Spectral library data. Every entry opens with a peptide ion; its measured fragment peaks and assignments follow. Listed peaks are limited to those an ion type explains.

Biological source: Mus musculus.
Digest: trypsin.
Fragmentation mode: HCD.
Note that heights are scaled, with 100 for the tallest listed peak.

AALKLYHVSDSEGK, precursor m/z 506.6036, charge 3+
110.072; 50 H immonium,
115.087; 20 a2,
129.102; 100 y1-H2O,
130.086; 32 y1-NH3,
136.076; 42 Y immonium,
143.082; 16 b2,
147.113; 49 y1,
187.107; 10 y2-NH3,
204.134; 31 y2,
399.237; 22 b7 2+,
420.207; 17 y4,
429.698; 11 y8 2+,
567.772; 11 y10 2+,
622.267; 44 y6,
631.819; 16 y11 2+,
688.358; 19 y12 2+,
721.338; 21 y7,
797.462; 11 b7,
858.391; 11 y8
Reliability: 0.99

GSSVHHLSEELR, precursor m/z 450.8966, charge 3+
110.071; 65 H immonium,
112.087; 10 R-NH3 immonium,
117.066; 12 a2,
145.060; 10 b2,
175.119; 100 y1,
288.202; 31 y2,
306.155; 9 internal SVH-H2O,
324.166; 13 internal SVH,
431.888; 10 y11 3+,
442.236; 30 y7 2+,
510.763; 30 y8 2+,
546.287; 14 y4,
603.810; 19 y10 2+,
633.317; 44 y5,
746.403; 35 y6,
883.463; 33 y7
Reliability: 0.99